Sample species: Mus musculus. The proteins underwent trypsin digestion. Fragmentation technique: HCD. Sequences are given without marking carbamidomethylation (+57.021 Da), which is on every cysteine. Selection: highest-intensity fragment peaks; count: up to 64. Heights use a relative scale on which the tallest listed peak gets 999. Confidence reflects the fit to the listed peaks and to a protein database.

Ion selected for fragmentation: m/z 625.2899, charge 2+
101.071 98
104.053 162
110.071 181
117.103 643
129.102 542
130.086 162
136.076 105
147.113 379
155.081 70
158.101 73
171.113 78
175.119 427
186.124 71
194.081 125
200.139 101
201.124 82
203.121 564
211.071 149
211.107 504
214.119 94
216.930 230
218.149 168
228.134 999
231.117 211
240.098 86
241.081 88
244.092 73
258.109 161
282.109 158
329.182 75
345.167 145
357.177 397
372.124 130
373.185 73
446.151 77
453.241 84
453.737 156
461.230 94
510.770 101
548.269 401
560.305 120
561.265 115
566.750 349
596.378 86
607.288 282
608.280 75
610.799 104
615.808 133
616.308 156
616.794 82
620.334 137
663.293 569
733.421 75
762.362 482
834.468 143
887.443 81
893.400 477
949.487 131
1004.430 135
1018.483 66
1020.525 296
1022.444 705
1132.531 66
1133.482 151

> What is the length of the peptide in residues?
11 amino acid residues.

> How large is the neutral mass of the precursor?
1248.565 Da, which is the difference m/z − 1.00728 multiplied by 2.

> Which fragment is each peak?
imm Q: 101.071
imm M: 104.053
y1-H2O: 129.102
y1-NH3: 130.086
y1: 147.113
a2: 200.139
y2-NH3: 201.124
internal MV-CO: 203.121
b2-NH3: 211.107
y2: 218.149
b2: 228.134
internal MV: 231.117
internal QE-H2O: 240.098
internal NE: 244.092
internal QE: 258.109
a3: 329.182
b3: 357.177
internal DSNE: 446.151
y4: 461.230
y5: 548.269
y10-H2O++: 566.750
y6: 663.293
y7: 762.362
y8: 893.400
y9-H2O: 1004.430
y9: 1022.444
y10-NH3: 1133.482

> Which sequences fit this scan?
VQEMVDSNEAK
How sure: 99%

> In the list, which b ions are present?
b2 and b3.

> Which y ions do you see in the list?
y1, y2, y4, y5, y6, y7, y8 and y9.

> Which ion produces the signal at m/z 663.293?
Peak m/z 663.293 -> y6: the last 6 residues (DSNEAK), charge 1+.

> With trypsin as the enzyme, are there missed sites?
No.